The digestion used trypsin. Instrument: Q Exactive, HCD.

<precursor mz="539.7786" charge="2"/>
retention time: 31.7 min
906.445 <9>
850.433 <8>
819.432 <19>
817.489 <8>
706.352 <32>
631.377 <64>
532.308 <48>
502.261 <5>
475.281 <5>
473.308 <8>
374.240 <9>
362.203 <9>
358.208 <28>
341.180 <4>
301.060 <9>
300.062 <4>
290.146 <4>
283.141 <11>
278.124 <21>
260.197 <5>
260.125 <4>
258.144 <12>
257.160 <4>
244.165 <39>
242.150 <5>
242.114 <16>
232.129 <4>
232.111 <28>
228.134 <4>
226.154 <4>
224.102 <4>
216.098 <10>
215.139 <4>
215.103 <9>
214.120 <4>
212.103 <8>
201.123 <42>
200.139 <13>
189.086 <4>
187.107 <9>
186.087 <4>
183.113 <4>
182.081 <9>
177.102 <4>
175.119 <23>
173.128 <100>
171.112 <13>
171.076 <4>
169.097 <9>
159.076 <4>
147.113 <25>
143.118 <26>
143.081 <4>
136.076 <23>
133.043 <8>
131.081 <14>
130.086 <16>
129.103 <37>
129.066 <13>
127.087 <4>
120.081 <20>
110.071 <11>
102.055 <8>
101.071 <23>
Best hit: (cam)-TTIGFGSPNK - 0.85
Elemental formula: C47H75N13O16 | Bonds covered: 6 of 9 | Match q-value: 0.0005 | Measured neutral mass: 1077.543 Da | Order taken from the database: G4-F5, G6-S7, P8-N9
Fragment annotation:
906.445 <9> (unknown)
850.433 <8> (unknown)
819.432 <19> (y8)
817.489 <8> (unknown)
706.352 <32> (y7)
631.377 <64> (unknown)
532.308 <48> (unknown)
502.261 <5> (y5)
475.281 <5> (unknown)
473.308 <8> (unknown)
374.240 <9> (unknown)
362.203 <9> (unknown)
358.208 <28> (y3)
341.180 <4> (y3-NH3)
301.060 <9> (unknown)
300.062 <4> (unknown)
290.146 <4> (unknown)
283.141 <11> (unknown)
278.124 <21> (unknown)
260.197 <5> (unknown)
260.125 <4> (b2)
258.144 <12> (unknown)
257.160 <4> (unknown)
244.165 <39> (unknown)
242.150 <5> (unknown)
242.114 <16> (b2-H2O)
232.129 <4> (a2)
232.111 <28> (unknown)
228.134 <4> (unknown)
226.154 <4> (unknown)
224.102 <4> (unknown)
216.098 <10> (unknown)
215.139 <4> (unknown)
215.103 <9> (unknown)
214.120 <4> (unknown)
212.103 <8> (unknown)
201.123 <42> (unknown)
200.139 <13> (unknown)
189.086 <4> (unknown)
187.107 <9> (unknown)
186.087 <4> (unknown)
183.113 <4> (unknown)
182.081 <9> (unknown)
177.102 <4> (unknown)
175.119 <23> (unknown)
173.128 <100> (unknown)
171.112 <13> (unknown)
171.076 <4> (unknown)
169.097 <9> (unknown)
159.076 <4> (b1)
147.113 <25> (y1)
143.118 <26> (unknown)
143.081 <4> (unknown)
136.076 <23> (unknown)
133.043 <8> (unknown)
131.081 <14> (a1)
130.086 <16> (y1-NH3)
129.103 <37> (y1-H2O)
129.066 <13> (unknown)
127.087 <4> (unknown)
120.081 <20> (imm(F))
110.071 <11> (unknown)
102.055 <8> (unknown)
101.071 <23> (unknown)